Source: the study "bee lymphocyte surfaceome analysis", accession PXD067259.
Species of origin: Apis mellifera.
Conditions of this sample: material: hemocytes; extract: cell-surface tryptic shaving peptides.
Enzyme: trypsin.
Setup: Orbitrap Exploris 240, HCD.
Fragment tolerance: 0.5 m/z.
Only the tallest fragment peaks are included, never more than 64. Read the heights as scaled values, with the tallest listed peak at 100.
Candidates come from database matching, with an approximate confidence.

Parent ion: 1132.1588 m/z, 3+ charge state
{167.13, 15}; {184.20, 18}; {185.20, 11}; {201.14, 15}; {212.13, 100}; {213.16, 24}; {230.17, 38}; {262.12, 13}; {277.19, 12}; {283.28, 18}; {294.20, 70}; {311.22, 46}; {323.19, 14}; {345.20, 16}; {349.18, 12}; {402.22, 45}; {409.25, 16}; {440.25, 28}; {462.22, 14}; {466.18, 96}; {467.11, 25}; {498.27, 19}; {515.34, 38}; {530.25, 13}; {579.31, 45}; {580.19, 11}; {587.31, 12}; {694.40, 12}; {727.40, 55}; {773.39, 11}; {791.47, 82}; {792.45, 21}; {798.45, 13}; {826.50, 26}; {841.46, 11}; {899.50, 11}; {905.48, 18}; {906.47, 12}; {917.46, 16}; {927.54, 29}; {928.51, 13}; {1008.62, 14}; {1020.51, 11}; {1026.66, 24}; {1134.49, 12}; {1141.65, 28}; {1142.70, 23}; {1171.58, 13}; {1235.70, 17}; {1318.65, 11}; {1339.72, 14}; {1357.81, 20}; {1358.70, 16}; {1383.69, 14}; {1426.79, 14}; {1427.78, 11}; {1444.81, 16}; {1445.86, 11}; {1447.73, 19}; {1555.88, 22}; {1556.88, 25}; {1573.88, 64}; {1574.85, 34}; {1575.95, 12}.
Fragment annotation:
  201.14 b2
  277.19 y2-NH3
  294.20 y2
  409.25 y3
  462.22 b4
  466.18 y4
  467.11 y4 13C
  579.31 y5
  580.19 y5 13C
  694.40 y6
  773.39 y7-H2O
  791.47 y7
  792.45 y7 13C
  826.50 b7
  899.50 a8
  905.48 y8
  906.47 y8 13C
  927.54 b8
  928.51 b8 13C
  1008.62 b9-H2O
  1020.51 y9
  1026.66 b9
  1134.49 y10
  1141.65 b10
  1142.70 b10 13C
  1235.70 y11
  1339.72 b12-H2O
  1357.81 b12
  1358.70 b12 13C
  1426.79 b13-H2O
  1427.78 b13-H2O 13C
  1444.81 b13
  1445.86 b13 13C
  1573.88 b14
  1574.85 b14 13C
Leading candidate: ISFNINHTVDSESEPNVEM(+15.99)TNDNPDIGDM(+15.99)K (firm, 99%)
PTMs: oxidation on M19 and oxidation on M29
Theoretical neutral mass: 3393.4613 Da
Error: -2.0 ppm
Explained intensity: 56%
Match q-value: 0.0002
Precursor neutral mass: 3393.455 Da
Order taken from the database: I1-S2, F3-N4, I5-H7, S11-E12, P15-M19, M29-K30